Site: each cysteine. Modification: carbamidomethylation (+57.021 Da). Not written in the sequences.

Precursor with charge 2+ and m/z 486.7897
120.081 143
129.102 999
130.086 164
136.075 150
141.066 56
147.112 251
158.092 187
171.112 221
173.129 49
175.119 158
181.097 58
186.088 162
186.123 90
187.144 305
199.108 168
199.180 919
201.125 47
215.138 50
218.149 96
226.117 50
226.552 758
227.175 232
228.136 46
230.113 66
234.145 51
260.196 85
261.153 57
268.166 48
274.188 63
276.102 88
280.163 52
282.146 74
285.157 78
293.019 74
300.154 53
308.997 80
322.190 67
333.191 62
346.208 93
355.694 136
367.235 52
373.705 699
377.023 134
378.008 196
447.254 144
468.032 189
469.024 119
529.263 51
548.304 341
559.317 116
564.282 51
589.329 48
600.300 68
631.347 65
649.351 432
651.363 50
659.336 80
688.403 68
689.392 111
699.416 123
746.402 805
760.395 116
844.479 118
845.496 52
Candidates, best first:
  IIPTTTGAAK | 99%
Mods: none; Calculated mass: 971.5651 Da; Error: -0.3 ppm; Matched intensity: 51%; Specificity: one end was not made by the enzyme; Residues the ladder does not order: G7-A8
Peaks accounted for: y1-H2O 129.10, y1-NH3 130.09, y1 147.11, a2 199.18, y2-NH3 201.13, y2 218.15, b2 227.18, TGA internal 230.11, PTT-H2O internal 282.15, PTT internal 300.15, y4 346.21, y8²⁺ 373.71, y5 447.25, PTTTGA internal 529.26, y6 548.30, y7 649.35, y8 746.40

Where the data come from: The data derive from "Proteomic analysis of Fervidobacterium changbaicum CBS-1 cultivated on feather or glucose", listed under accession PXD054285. Species: Fervidobacterium changbaicum. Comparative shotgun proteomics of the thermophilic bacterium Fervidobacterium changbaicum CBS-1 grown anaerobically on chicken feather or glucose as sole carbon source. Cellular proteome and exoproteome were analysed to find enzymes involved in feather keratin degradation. The peptides result from digestion with trypsin. Source instrument: Orbitrap Exploris 480.